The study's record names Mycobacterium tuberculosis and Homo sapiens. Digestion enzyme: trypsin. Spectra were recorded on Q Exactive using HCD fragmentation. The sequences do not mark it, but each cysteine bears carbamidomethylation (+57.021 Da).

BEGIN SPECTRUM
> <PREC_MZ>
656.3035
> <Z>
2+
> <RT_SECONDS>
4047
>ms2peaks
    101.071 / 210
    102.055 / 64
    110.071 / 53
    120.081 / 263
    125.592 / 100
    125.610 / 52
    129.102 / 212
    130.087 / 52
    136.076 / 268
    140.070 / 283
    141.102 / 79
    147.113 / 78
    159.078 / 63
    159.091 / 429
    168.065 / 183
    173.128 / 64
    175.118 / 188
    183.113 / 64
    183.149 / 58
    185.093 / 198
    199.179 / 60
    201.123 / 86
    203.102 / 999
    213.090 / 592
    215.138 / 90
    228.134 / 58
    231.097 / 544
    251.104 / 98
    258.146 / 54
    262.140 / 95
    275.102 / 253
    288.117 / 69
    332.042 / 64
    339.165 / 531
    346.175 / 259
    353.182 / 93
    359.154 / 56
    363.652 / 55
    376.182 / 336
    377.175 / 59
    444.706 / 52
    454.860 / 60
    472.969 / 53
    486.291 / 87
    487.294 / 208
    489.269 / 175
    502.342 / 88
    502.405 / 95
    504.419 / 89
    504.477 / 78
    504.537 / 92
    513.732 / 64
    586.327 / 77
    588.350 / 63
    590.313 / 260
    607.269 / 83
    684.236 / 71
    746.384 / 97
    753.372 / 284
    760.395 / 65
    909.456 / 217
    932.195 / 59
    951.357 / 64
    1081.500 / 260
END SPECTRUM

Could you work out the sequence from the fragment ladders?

A precursor at m/z 656.3035 with charge 2+ means a neutral mass of 1310.592 Da.

The y series goes from the C-terminus, and its starting value is water plus a proton (19.018):
y1 147.113: +128.095 = K
y2 262.140: +115.027 = D
y3 376.182: +114.042 = N
y4 489.269: +113.087 = L/I
y5 590.313: +101.044 = T
y6 753.372: +163.059 = Y
y? 909.456: +156.084 = perhaps R, or G + V (order unknown)
y? 1081.500: +172.044 = perhaps D + G (order unknown)
Spacing between the final y ion and MH+: 230.10 = perhaps E + T, or M + V (order unknown)

The b ions, taken from the N-terminus, build up from a proton (1.007):
b2 231.097: +230.090 = perhaps E + T, or M + V (order unknown)
b3 288.117: +57.020 = G

From b 288.117, y 909.456 and the neutral mass: 115.03 = D

So far the sequence reads [230.090 Da]GD[156.084 Da]YTLNDK, with masses in place of the unread parts. L stands for leucine or isoleucine, which have the same mass.

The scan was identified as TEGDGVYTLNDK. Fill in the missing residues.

230.090: TE, 230.090 by calculation
156.084: GV, 156.090 by calculation
Whole peptide: calculated 1310.599 Da, measured 1310.592.

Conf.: 0.99
Peak annotations: 102.055 [E immonium]; 129.102 [y1-18]; 130.087 [y1-17]; 136.076 [Y immonium]; 147.113 [y1]; 203.102 [a2]; 213.090 [b2-18]; 215.138 [TL internal]; 228.134 [LN internal]; 231.097 [b2]; 262.140 [y2]; 288.117 [b3]; 359.154 [y3-17]; 376.182 [y3]; 489.269 [y4]; 590.313 [y5]; 753.372 [y6]; 909.456 [y8]; 1081.500 [y10]